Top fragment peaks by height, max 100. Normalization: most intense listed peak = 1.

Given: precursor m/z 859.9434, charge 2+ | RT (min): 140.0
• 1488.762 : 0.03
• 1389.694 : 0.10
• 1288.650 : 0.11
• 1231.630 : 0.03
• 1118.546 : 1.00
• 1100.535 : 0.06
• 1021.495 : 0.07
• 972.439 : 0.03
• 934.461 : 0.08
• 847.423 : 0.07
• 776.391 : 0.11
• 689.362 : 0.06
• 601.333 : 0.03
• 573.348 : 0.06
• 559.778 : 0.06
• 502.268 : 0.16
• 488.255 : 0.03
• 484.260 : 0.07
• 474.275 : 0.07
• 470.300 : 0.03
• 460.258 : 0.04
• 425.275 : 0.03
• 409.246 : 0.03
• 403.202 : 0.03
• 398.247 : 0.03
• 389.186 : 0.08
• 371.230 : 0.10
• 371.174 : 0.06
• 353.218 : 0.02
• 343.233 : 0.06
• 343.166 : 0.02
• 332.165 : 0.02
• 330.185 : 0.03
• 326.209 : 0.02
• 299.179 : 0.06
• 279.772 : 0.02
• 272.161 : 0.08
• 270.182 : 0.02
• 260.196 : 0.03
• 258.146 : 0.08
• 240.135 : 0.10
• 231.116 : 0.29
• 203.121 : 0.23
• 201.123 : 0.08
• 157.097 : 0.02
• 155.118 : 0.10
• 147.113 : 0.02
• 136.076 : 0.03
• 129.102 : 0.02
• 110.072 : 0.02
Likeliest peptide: VMVTGLPSSASWQDLK
Confidence in the match: secure
Competing matches: nothing close
Monoisotopic mass: 1717.8709 Da
Cleavages seen: 12 of 15
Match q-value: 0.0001
Neutral mass: 1717.872 Da
Ion assignments: y_1-H2O = 129.102, y_1 = 147.113, int VT = 201.123, a_2 = 203.121, b_2 = 231.116, int VTG-H2O = 240.135, int VTG = 258.146, y_2 = 260.196, int TGL = 272.161, b_3 = 330.185, int MVT = 332.165, int VTGL = 371.230, int MVTG = 389.186, a_5 = 460.258, b_5 = 488.255, y_10^2 = 559.778, b_6 = 601.333, y_5 = 689.362, y_6 = 776.391, y_7 = 847.423, y_8 = 934.461, y_9 = 1021.495, y_10-H2O = 1100.535, y_10 = 1118.546, y_11 = 1231.630, y_12 = 1288.650, y_13 = 1389.694, y_14 = 1488.762

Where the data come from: The proteins underwent trypsin digestion. The spectra were recorded on Q Exactive.